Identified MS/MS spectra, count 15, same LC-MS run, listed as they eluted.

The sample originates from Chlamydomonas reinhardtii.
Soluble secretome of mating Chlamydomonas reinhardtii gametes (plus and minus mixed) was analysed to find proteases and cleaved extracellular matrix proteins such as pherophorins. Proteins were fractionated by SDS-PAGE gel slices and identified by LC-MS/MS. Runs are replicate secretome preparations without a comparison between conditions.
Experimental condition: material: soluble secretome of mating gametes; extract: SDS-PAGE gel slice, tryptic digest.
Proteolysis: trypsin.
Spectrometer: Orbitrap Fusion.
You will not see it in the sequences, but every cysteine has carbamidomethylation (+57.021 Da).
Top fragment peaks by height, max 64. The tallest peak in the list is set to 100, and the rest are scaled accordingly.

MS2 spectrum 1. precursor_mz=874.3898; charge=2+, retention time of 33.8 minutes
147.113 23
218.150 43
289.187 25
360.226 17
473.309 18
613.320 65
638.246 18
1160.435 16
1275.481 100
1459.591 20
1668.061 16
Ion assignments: 1275.481 is b13; 218.150 is y2; 289.187 is y3; 147.113 is y1; 1459.591 is b15; 638.246 is b13 2+; 473.309 is y5; 360.226 is y4; 1160.435 is b12
Peptide call: RGGEGEGAEDSDDIAAAK [0.90]
Modifications: none
Precursor error: -0.3 ppm
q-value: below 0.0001

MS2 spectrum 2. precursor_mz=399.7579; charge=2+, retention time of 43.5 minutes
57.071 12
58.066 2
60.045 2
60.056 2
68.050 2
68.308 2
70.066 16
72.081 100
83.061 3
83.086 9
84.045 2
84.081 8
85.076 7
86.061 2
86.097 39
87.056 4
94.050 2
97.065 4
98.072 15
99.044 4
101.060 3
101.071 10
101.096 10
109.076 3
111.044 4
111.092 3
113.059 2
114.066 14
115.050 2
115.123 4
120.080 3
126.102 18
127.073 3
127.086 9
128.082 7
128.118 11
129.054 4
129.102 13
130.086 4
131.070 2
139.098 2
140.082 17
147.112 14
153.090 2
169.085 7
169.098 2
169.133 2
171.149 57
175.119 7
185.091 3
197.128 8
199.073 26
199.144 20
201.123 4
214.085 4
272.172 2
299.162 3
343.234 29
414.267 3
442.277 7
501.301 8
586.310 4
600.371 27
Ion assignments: 72.081 is immonium V; 171.149 is a2; 343.234 is y3; 600.371 is y6; 199.144 is b2; 70.066 is immonium P; 147.112 is y1; 129.102 is y1-H2O; 84.081 is immonium K-NH3; 501.301 is y5; 197.128 is int. PV; 130.086 is y1-NH3; 414.267 is y4; 169.133 is int. PV-CO; 60.045 is immonium S; 169.098 is int. AP
Peptide call: VVVSAPVK [0.99]
Modifications: none
Precursor error: +0.2 ppm
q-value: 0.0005

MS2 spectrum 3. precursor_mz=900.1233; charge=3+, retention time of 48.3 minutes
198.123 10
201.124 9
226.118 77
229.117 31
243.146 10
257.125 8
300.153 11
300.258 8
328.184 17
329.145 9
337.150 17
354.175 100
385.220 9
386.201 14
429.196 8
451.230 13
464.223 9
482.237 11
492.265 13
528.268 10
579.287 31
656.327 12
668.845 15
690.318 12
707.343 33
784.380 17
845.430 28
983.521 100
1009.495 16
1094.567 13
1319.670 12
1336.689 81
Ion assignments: 983.521 is y8; 354.175 is int. QQP; 1336.689 is y11; 226.118 is int. QP; 707.343 is int. PQQPQQ; 579.287 is int. PQPQQ; 229.117 is b2; 845.430 is y14 2+; 328.184 is b3; 784.380 is b7; 1009.495 is b9; 668.845 is y11 2+; 386.201 is y3-NH3; 1094.567 is y9-NH3; 451.230 is int. QPQP; 492.265 is y8 2+; 656.327 is b6; 1319.670 is y11-NH3; 482.237 is int. QQPQ; 300.153 is int. EVA; 528.268 is b5; 198.123 is int. QP-CO; 385.220 is y3-H2O; 201.124 is a2; 329.145 is int. AEQ; 257.125 is int. QQ; 429.196 is int. EVAE
Peptide call: VEVAEQQPQPQQPQQPQQQVQQK [0.90]
Modifications: none
Precursor error: +0.4 ppm
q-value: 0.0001

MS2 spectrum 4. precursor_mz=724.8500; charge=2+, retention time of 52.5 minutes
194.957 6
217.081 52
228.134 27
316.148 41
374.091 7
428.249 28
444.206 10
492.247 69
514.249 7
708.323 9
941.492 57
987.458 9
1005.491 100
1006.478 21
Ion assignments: 1005.491 is y9; 492.247 is y4; 941.492 is y9-CH4SO; 217.081 is b2; 316.148 is b3; 428.249 is y4-CH4SO; 228.134 is int. VQ; 444.206 is b4; 708.323 is y6; 514.249 is int. PSLTD
Peptide call: TDVQPSLTDPM[+15.9949]TK [0.90]
Modifications: oxidation on M11
Precursor error: -0.7 ppm
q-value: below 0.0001

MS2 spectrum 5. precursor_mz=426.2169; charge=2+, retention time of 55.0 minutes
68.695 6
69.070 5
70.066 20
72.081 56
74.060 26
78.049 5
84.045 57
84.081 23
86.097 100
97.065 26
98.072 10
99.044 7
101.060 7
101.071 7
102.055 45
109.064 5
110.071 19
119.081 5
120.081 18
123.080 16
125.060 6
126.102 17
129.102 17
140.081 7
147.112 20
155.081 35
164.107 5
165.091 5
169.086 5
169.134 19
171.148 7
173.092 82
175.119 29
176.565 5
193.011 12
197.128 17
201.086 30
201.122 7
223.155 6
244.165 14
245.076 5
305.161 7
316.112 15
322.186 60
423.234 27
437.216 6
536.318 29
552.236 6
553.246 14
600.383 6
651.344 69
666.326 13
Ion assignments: 86.097 is immonium L/I; 173.092 is a2; 651.344 is y5; 322.186 is y2; 84.045 is immonium E-H2O; 102.055 is immonium E; 201.086 is b2; 175.119 is y1; 536.318 is y4; 423.234 is y3; 74.060 is immonium T; 120.081 is immonium F; 316.112 is b3; 305.161 is y2-NH3; 245.076 is int. ED
Peptide call: AEDLTFR [0.95]
Modifications: none
Precursor error: +0.9 ppm
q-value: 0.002

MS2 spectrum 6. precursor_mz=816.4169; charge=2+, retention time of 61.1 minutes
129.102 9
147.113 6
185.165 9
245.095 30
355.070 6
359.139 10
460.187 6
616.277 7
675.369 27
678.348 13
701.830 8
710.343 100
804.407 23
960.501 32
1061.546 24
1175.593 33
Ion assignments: 710.343 is y14 2+; 1175.593 is y12; 960.501 is y10; 245.095 is int. PM[+15.9949]; 675.369 is y7; 1061.546 is y11; 804.407 is y8; 678.348 is y14-CH4SO 2+; 359.139 is int. PM[+15.9949]N; 129.102 is y1-H2O; 185.165 is a2; 701.830 is y14-NH3 2+; 616.277 is int. PM[+15.9949]NTGV; 147.113 is y1; 460.187 is int. PM[+15.9949]NT
Peptide call: VLPM[+15.9949]NTGVEGGETAIK [0.90]
Modifications: oxidation on M4
Precursor error: -2.7 ppm
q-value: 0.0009

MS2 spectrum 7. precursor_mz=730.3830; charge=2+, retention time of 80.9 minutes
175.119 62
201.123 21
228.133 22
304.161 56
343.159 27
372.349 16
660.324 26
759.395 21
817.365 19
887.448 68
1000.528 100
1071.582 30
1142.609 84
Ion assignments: 1000.528 is y8; 1142.609 is y10; 887.448 is y7; 175.119 is y1; 304.161 is y2; 1071.582 is y9; 660.324 is y5; 228.133 is int. QV; 759.395 is y6
Peptide call: VAM[+15.9949]AALQVLQDER [0.99]
Modifications: oxidation on M3
Precursor error: +0.9 ppm
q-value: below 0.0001

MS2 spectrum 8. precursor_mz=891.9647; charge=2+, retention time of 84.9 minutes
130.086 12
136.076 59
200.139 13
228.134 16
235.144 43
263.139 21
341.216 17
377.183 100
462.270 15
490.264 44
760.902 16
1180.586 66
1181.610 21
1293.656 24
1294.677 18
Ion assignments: 377.183 is b3; 1180.586 is y10; 136.076 is immonium Y; 490.264 is b4; 235.144 is a2; 1293.656 is y11; 263.139 is b2; 341.216 is int. NLI; 228.134 is int. NL; 760.902 is y13 2+; 462.270 is a4; 200.139 is y2-H2O; 130.086 is y1-NH3
Peptide call: YVNLIYNDKLEEAAK [0.90]
Modifications: none
Precursor error: -2.9 ppm
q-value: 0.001

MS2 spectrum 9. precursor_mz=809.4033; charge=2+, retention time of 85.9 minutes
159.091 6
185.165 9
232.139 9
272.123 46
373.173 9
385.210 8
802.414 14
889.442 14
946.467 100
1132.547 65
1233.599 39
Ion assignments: 946.467 is y10; 1132.547 is y11; 272.123 is b3; 1233.599 is y12; 889.442 is y9; 802.414 is y8; 232.139 is y2; 385.210 is b4; 159.091 is immonium W
Peptide call: GDVLTWGSGSQGQLGR [0.90]
Modifications: none
Precursor error: +0.8 ppm
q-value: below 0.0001

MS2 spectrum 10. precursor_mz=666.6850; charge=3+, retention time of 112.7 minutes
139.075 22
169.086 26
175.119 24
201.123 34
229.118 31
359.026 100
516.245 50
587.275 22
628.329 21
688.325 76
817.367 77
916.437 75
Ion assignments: 817.367 is y7; 688.325 is y6; 916.437 is y8; 516.245 is y4; 201.123 is a2; 229.118 is b2; 175.119 is y1; 587.275 is y5
Peptide call: EVLLGTGDALLVETAPEDR [0.90]
Modifications: none
Precursor error: +0.7 ppm
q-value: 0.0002

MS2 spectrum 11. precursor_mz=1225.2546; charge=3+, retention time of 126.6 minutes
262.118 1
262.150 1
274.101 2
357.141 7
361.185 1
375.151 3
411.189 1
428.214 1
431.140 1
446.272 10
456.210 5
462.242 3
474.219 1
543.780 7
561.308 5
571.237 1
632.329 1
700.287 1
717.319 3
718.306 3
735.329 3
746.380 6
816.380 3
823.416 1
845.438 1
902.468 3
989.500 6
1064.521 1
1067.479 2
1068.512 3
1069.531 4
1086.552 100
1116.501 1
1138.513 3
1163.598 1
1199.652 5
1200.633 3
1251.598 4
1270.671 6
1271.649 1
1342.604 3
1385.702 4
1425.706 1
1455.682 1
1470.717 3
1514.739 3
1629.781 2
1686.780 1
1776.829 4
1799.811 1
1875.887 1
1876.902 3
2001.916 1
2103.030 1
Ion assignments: 1086.552 is y11; 446.272 is y4; 357.141 is b4-H2O; 543.780 is y11 2+; 1270.671 is y13; 989.500 is y10; 746.380 is y7; 456.210 is b5-H2O; 1776.829 is y17; 1069.531 is y11-NH3; 1385.702 is y14; 902.468 is y9; 1514.739 is y15; 375.151 is b4; 718.306 is b7-NH3; 735.329 is b7; 717.319 is b7-H2O; 462.242 is int. PHNI; 816.380 is b8-H2O; 1629.781 is y16; 274.101 is b3; 1455.682 is b28-H2O 2+; 571.237 is b6-NH3; 474.219 is b5; 2103.030 is y20; 431.140 is int. DEDA; 1875.887 is y18; 361.185 is int. VNF; 262.150 is y2; 262.118 is int. NF; 632.329 is y6; 1116.501 is b11-NH3; 845.438 is y8
Peptide call: SGETVNFVNNAGFPHNIVFDEDAIPSGVNADAISR [0.99]
Modifications: none
Precursor error: -0.7 ppm
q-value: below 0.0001

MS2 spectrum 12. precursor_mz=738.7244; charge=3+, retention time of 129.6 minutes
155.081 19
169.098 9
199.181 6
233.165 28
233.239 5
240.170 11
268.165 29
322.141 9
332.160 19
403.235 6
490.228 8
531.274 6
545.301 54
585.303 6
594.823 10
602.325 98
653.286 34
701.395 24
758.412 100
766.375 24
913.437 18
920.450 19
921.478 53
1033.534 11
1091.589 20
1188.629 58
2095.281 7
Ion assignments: 758.412 is y8; 602.325 is y6; 1188.629 is y12; 545.301 is y5; 921.478 is y9; 268.165 is int. LPG; 233.165 is a2; 701.395 is y7; 1091.589 is y11; 920.450 is y18-NH3 2+; 332.160 is int. PAY; 155.081 is int. PG; 913.437 is b8; 594.823 is y12 2+; 169.098 is int. PA; 322.141 is int. AYS; 490.228 is int. PAYSA; 585.303 is y6-NH3
Peptide call: FIPAYSAYLPGLYGVGPTTAR [0.90]
Modifications: none
Precursor error: -0.3 ppm
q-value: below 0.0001

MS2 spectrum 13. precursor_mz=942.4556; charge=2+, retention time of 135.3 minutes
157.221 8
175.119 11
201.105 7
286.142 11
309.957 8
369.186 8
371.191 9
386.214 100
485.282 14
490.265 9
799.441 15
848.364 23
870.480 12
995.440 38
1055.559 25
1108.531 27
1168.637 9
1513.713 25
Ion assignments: 995.440 is y9; 1108.531 is y10; 1513.713 is y13; 848.364 is y8; 175.119 is y1; 371.191 is b4; 490.265 is y4
Peptide call: EAAVYELIFGDADESVR [0.90]
Modifications: none
Precursor error: +0.9 ppm
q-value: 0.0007

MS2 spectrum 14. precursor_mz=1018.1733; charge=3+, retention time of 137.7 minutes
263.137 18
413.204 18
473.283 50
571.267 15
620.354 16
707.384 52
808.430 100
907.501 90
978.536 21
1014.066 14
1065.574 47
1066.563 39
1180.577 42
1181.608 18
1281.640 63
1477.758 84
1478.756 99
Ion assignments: 808.430 is y7; 1478.756 is y14 isotope; 907.501 is y8; 1477.758 is y14; 1281.640 is y12; 707.384 is y6; 473.283 is y4; 1065.574 is y10; 1180.577 is y11; 978.536 is y9; 413.204 is int. PVTD; 263.137 is b2; 620.354 is y5
Peptide call: YVSGSFQGPFLAGYTPVTDSAVTSFGLQR [0.90]
Modifications: none
Precursor error: +0.1 ppm
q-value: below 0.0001

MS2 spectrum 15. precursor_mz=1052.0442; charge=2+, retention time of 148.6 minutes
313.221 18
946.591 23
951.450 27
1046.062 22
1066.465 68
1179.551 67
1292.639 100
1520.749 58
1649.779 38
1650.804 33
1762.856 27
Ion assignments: 1292.639 is y10; 1066.465 is y8; 1179.551 is y9; 1520.749 is y12; 1649.779 is y13; 1762.856 is y14; 951.450 is y7
Peptide call: IVGALEEVLLDEEFEELR [0.90]
Modifications: none
Precursor error: -2.1 ppm
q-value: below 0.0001